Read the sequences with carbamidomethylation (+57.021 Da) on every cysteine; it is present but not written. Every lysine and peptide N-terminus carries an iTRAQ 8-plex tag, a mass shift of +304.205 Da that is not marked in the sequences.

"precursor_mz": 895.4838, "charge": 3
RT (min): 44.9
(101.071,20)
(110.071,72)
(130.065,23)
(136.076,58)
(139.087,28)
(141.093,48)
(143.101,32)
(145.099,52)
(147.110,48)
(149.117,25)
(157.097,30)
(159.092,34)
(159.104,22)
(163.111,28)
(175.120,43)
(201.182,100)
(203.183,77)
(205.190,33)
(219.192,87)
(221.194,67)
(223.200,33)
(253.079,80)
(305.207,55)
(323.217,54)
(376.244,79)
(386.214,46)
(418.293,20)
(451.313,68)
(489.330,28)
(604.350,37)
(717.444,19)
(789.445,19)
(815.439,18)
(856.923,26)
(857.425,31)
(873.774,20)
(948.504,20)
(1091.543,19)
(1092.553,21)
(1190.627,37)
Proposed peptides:
1. ALGGADSGLKDFESATGIPNR, probability 0.90
Backbone bonds with an ion: 7 of 20
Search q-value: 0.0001
Fragment ions: 175.120 y1, 376.244 b1, 386.214 y3, 489.330 b2, 789.445 b6, 815.439 y8, 948.504 y15 2+, 1091.543 y10, 1092.553 y10 13C

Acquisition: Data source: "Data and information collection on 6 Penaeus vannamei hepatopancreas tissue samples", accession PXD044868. Taxonomy: Penaeus vannamei. Sample conditions: material: hepatopancreas; treatment: white spot syndrome virus infection; time: 12 h post infection. The protease used was trypsin. Spectra were acquired on Q Exactive HF.